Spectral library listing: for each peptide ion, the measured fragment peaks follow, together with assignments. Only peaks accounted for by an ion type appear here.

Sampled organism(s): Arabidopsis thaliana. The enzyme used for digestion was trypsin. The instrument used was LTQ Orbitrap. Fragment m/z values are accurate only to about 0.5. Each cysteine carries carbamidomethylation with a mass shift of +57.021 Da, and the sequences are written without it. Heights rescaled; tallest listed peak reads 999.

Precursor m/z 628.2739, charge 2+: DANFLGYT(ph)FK
301.3 85 b3
420.3 72 a4
448.3 225 b4
475.2 555 y3
476.2 140 y3 isotope
561.2 319 b5
571.0 162 y9^2+
579.4 479 precursor-H3PO4^2+
618.4 94 b6
695.3 999 y5
696.2 445 y5 isotope
808.4 563 y6
809.3 122 y6 isotope
864.4 46 b8-H3PO4
955.5 319 y7
956.4 79 y7 isotope
Conf.: 95%

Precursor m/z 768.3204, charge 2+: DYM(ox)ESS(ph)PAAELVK
359.2 189 y3
426.0 217 b3
488.4 842 y4
537.1 130 b4-H2O
555.2 352 b4
559.4 332 y5
629.3 999 y11^2+
642.1 365 b5
711.0 402 y12^2+
719.4 552 precursor-H3PO4^2+
727.4 990 y7
883.5 228 y9-H3PO4
894.4 818 y8
981.5 779 y9
1048.2 296 b9
1159.4 292 b10-H2O
1177.4 273 b10
1291.5 324 b12-H3PO4
1371.5 276 b12-H2O
1389.4 776 b12
Conf.: 98%